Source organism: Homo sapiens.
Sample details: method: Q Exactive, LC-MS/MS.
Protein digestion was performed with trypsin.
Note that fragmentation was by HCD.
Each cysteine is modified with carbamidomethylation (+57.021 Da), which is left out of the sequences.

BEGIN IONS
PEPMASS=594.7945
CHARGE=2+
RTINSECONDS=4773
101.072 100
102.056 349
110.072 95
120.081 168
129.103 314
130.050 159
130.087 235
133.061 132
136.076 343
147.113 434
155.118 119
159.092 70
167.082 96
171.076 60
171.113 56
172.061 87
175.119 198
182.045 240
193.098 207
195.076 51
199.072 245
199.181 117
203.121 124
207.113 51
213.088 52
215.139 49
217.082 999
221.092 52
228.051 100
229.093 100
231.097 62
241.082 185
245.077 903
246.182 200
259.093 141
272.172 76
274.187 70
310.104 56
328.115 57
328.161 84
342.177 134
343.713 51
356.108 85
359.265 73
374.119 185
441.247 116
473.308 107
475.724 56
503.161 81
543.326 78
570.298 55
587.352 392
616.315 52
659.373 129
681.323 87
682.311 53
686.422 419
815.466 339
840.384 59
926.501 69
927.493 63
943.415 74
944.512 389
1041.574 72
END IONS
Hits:
1) N[+0.9840]EEEVNNLVK (confidence 99%)
Molecular formula: C49H81N13O21 | Theoretical neutral mass: 1187.5670 Da | Precursor error: +6.3 ppm | Intensity explained: 63% | Protein match: Peroxisomal trans-2-enoyl-CoA reductase (PECR, Q9BY49) | Position in protein: 83-92 | Organism: Homo sapiens
Interpreted peaks: a(2) 217.08, b(2) 245.08, y(1) 147.11, y(6) 686.42, y(5) 587.35, y(8) 944.51, immonium E 102.06, y(7) 815.47, y(1)-18 129.10, y(1)-17 130.09, y(2) 246.18, internal-EE-18 241.08, b(3) 374.12, internal-EE 259.09, internal-NNL 342.18, internal-VNNL 441.25, y(4) 473.31, internal-NN 229.09, b(2)-17 228.05, b(3)-18 356.11, internal-VNN 328.16, b(4) 503.16, y(3) 359.27, y(8)-18 926.50, internal-EE-28 231.10, y(6)^2+ 343.71